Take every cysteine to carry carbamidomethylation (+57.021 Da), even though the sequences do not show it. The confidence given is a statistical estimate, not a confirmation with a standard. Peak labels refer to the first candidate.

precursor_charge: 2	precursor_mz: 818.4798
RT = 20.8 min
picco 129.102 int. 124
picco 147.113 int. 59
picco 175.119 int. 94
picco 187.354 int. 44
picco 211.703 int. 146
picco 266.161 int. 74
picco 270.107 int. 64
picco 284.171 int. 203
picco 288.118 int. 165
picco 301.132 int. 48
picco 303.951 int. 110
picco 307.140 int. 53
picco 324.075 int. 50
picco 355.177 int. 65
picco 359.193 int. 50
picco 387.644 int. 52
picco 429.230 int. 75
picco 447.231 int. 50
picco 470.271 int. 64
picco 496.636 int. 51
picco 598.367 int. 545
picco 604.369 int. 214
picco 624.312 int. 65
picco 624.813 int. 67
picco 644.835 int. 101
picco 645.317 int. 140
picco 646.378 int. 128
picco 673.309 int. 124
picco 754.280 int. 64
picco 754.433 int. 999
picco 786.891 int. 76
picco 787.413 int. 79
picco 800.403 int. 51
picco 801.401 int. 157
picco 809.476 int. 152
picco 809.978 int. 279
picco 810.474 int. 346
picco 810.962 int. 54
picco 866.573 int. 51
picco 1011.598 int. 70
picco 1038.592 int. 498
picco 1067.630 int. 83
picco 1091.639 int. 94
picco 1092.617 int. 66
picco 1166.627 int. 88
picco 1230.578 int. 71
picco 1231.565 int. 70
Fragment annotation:
* 147.113 = y1
* 598.367 = y5
* 1011.598 = y8
* 604.369 = y10^2
* 429.230 = b4
* 1038.592 = b9
* 646.378 = b11^2
* 129.102 = y1-18
* 1091.639 = y9-17
* 809.476 = precursor-18^2
* 809.978 = precursor-18^2 isotope
* 810.474 = precursor-18^2 2nd isotope
Rank 1: VSIEVPKREPRPTK
Chance of being right: 0.90
PTMs: none
Chemical formula: C72H126N22O21
Intensity explained: 41%
Backbone bonds with an ion: 5 of 13
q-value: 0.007

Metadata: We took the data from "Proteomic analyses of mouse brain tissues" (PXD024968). Sampled organism(s): Mus musculus. Cleaved with trypsin. Fragmentation was carried out by HCD, with Q Exactive HF as the instrument.